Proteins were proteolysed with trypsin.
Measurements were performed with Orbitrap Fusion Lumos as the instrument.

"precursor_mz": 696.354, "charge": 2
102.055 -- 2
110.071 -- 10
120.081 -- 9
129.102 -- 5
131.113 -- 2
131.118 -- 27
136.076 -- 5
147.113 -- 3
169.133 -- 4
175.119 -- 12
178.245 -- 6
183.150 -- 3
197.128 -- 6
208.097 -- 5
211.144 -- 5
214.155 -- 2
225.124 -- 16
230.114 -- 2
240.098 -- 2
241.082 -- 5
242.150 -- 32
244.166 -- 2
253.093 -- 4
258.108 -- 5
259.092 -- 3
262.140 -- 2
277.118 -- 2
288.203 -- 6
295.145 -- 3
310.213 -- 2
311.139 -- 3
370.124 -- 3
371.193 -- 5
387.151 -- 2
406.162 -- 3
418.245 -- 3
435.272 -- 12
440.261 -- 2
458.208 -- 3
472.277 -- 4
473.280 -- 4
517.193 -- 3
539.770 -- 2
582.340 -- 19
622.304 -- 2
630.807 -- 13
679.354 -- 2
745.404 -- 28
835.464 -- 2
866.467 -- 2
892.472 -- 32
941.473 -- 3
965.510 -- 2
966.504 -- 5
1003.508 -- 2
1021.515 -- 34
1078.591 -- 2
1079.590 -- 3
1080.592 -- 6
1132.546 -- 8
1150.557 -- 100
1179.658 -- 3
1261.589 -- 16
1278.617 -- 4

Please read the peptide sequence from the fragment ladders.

Precursor: m/z 696.354; charge: 2+; neutral mass: 1390.693 Da.

y ions read from the C-terminal end; the starting point is water plus a proton (19.018):
y1 175.119: +156.101 = R
y2 288.203: +113.084 = L/I
y3 435.272: +147.069 = F
y4 582.340: +147.068 = F
y5 745.404: +163.064 = Y
y6 892.472: +147.068 = F
y7 1021.515: +129.043 = E
y8 1150.557: +129.042 = E
y9 1278.617: +128.060 = Q
What is left from the last y ion to MH+: 113.08 = L/I

b series | from N-terminus | start H+ (1.007):
b2 242.150: +241.143 = maybe L/I + Q; order not shown
b3 371.193: +129.043 = E

We match the spectrum to LQEEFYFFLR, calculated mass 1390.692 Da. The mass differences alone cannot distinguish L from I.

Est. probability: 99%
Marked peaks:
immonium E: 102.055
immonium F: 120.081
immonium Y: 136.076
y(1): 175.119
a(2): 214.155
b(2)-NH3: 225.124
int. QE-CO: 230.114
int. QE-H2O: 240.098
int. EE-H2O: 241.082
b(2): 242.150
int. QE: 258.108
int. EE: 259.092
int. EF: 277.118
y(2): 288.203
int. FF: 295.145
int. FY: 311.139
b(3): 371.193
int. QEE: 387.151
int. EEF: 406.162
y(3)-NH3: 418.245
y(3): 435.272
int. FYF: 458.208
y(4): 582.340
y(9)-H2O^2: 630.807
y(5): 745.404
y(6): 892.472
y(7)-H2O: 1003.508
y(7): 1021.515
y(8)-H2O: 1132.546
y(8): 1150.557
y(9)-NH3: 1261.589
y(9): 1278.617